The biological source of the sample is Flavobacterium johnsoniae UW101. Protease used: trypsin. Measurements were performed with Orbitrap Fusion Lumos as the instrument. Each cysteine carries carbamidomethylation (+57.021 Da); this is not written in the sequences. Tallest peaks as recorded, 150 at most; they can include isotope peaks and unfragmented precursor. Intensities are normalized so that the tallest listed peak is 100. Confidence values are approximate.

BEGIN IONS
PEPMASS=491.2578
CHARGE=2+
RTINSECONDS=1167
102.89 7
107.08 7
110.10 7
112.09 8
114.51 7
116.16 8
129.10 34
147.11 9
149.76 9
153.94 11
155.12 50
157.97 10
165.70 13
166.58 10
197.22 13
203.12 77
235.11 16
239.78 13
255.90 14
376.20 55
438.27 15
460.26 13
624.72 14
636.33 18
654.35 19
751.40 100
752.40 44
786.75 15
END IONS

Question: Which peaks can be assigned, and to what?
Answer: 147.11 is y1 | 438.27 is y3 | 654.35 is y5 | 751.40 is y6 | 376.20 is y6^2 | 129.10 is y1-H2O | 636.33 is y5-H2O | 203.12 is a2 | 752.40 is y6 isotope

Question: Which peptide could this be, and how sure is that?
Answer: VMPTDYKK
Probability: 0.95

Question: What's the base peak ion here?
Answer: It is y6 at m/z 751.40: the last 6 residues (PTDYKK), charge 1+.

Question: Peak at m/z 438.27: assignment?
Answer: At m/z 438.27: y3, corresponding to the last 3 residues (YKK), charge 1+.

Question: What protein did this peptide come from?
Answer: Glutamate synthase [NADPH] large chain (Fjoh_2161, A5FHX7), residues 1495 to 1502.

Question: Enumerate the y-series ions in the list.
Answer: y1, y3, y5 and y6.